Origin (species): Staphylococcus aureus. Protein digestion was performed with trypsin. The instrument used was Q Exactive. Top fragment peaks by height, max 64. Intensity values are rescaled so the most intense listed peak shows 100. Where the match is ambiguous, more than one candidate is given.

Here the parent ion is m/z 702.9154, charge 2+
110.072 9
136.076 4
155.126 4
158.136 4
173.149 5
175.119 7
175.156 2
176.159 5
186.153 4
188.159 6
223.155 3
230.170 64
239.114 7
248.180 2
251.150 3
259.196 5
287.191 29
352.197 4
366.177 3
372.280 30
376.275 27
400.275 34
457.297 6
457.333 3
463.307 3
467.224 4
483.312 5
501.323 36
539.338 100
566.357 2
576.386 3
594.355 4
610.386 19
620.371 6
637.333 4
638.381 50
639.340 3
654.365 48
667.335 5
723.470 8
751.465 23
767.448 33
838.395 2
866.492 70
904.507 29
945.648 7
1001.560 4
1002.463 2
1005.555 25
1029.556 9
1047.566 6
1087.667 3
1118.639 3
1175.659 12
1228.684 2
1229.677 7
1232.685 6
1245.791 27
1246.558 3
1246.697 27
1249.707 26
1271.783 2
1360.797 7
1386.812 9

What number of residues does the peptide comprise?
It contains 8 residues.

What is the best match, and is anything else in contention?
#1 [TMT6plex]-GITHIDYK[TMT6plex]: 99%

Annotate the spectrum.
539.338 -> y2; 866.492 -> b6; 230.170 -> intact tag; 638.381 -> b4; 654.365 -> y3; 501.323 -> b3; 400.275 -> b2; 767.448 -> y4; 372.280 -> a2; 287.191 -> b1; 904.507 -> y5; 376.275 -> y1; 1005.555 -> y6; 751.465 -> b5; 610.386 -> a4; 110.072 -> imm(H); 1029.556 -> b7; 723.470 -> a5; 239.114 -> int TH; 620.371 -> b4-H2O; 483.312 -> b3-H2O; 259.196 -> a1; 1001.560 -> a7; 467.224 -> int THID; 352.197 -> int ITH; 637.333 -> y3-NH3; 136.076 -> imm(Y); 366.177 -> int HID; 1118.639 -> y7; 223.155 -> int HI-CO; 251.150 -> int HI

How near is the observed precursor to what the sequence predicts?
m/z calculated: 702.9162. Resulting error: -1.1 ppm.